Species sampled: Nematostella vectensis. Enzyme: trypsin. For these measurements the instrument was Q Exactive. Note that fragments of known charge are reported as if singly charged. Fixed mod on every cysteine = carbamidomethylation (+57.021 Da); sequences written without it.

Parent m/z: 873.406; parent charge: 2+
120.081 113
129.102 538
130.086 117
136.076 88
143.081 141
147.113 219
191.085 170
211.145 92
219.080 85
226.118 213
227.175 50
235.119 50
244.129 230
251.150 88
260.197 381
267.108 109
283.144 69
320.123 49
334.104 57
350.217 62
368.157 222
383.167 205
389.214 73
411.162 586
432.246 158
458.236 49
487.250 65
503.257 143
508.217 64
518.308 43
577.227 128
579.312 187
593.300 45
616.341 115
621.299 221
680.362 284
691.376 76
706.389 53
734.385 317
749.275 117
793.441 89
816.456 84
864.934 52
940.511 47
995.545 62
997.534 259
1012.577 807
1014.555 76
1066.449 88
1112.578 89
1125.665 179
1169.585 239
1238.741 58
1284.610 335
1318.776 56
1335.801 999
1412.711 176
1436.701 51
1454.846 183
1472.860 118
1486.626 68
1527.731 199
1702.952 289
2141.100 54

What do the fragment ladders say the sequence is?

The precursor is at m/z 873.406, its charge is 2+, and its neutral mass is 1744.797 Da.

y ladder from the C-terminus, baseline water + proton = 19.018:
y1 147.113: +128.095 = K
y2 260.197: +113.084 = L/I
y4 432.246: +172.049 = a gap that fits D + G (order open)
y5 579.312: +147.066 = F
y6 680.362: +101.050 = T
y7 793.441: +113.079 = L/I
y8 940.511: +147.070 = F
y9 997.534: +57.023 = G
y11 1169.585: +172.051 = a gap that fits D + G (order open)
y12 1284.610: +115.025 = D
y13 1412.711: +128.101 = K
y14 1527.731: +115.020 = D
From the end of the y ladder to the whole peptide (MH+): 218.07 = a gap that fits A + M(+15.99), or M + S (order open)

Beginning at a proton (1.007), read the b ions from the N-terminus:
b2 219.080: +218.073 = a gap that fits A + M(+15.99), or M + S (order open)
b3 334.104: +115.024 = D
b5 577.227: +243.123 = a gap that fits D + K, or R + S (order open)
b7 749.275: +172.048 = a gap that fits D + G (order open)
b ion 1066.449: +317.174 = residues left unassigned
b ion 1486.626: +420.177 = residues left unassigned
The gap from the last b ion to the whole peptide (MH+, less water) is 241.17, which corresponds to a gap that fits K + L/I (order open)

Sequence with mass gaps: [gap 218.073]DKD[gap 172.048]GFLTF[gap 172.049]LK. L is written for L/I.

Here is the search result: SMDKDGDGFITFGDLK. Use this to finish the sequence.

The gap of 218.073 is SM, calculated 218.073.
The gap of 172.048 is GD, calculated 172.048.
The gap of 172.049 is GD, calculated 172.048.
Peptide mass: 1744.798 Da (calculated).

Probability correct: 0.99
Annotated peaks: 120.08 [immonium F] | 129.10 [y1-18] | 130.09 [y1-17] | 147.11 [y1] | 191.09 [a2] | 219.08 [b2] | 260.20 [y2] | 320.12 [internal-DGF] | 334.10 [b3] | 432.25 [y4] | 577.23 [b5] | 579.31 [y5] | 680.36 [y6] | 749.28 [b7] | 793.44 [y7] | 940.51 [y8] | 997.53 [y9] | 1066.45 [b10] | 1169.59 [y11] | 1284.61 [y12] | 1412.71 [y13] | 1486.63 [b14] | 1527.73 [y14]